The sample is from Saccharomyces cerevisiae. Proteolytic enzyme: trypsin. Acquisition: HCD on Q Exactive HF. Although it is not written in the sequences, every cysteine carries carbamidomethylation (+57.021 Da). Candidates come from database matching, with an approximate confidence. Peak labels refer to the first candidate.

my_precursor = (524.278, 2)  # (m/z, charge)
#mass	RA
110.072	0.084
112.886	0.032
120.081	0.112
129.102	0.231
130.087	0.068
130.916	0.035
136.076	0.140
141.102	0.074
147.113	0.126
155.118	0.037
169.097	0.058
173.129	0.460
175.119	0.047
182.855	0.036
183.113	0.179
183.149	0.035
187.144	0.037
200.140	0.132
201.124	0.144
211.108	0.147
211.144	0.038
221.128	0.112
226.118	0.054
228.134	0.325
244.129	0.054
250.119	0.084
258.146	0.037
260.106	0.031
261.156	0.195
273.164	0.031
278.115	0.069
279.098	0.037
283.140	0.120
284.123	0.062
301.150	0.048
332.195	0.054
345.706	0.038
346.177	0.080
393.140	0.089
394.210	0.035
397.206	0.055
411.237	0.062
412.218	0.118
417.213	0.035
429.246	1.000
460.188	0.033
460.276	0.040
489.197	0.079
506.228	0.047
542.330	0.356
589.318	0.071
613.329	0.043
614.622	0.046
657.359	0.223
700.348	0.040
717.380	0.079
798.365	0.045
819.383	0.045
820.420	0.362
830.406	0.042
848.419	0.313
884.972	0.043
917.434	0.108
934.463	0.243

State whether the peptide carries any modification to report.
No modifications to list.

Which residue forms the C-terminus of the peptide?
Lysine, symbol K.

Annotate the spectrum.
147.113 -> y1 +K, 261.156 -> y2 +N, 332.195 -> y3 +A, 429.246 -> y4 +P, 542.330 -> y5 +L, 657.359 -> y6 +D, 820.420 -> y7 +Y, 934.463 -> y8 +N, 228.134 -> b2 +IN, 506.228 -> b4 +YD, 129.102 -> y1-H2O, 130.087 -> y1-NH3, 244.129 -> y2-NH3, 411.237 -> y4-H2O, 412.218 -> y4-NH3, 917.434 -> y8-NH3, 211.108 -> b2-NH3, 489.197 -> b4-NH3, 200.140 -> a2, 141.102 -> PA-CO internal, 169.097 -> PA internal, 183.149 -> LP-CO internal, 211.144 -> LP internal, 250.119 -> NY-CO internal, 278.115 -> NY internal, 279.098 -> YD internal, 283.140 -> PAN internal, 393.140 -> NYD internal, 397.206 -> DLPA internal, 136.076 -> Imm-Y

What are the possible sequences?
INYDLPANK (almost certain, 99%)

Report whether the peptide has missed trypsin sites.
None were missed.

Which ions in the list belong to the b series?
b2 and b4.

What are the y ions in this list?
y1, y2, y3, y4, y5, y6, y7 and y8.

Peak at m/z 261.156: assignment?
It is y2 at m/z 261.156: the last 2 residues (NK), charge 1+.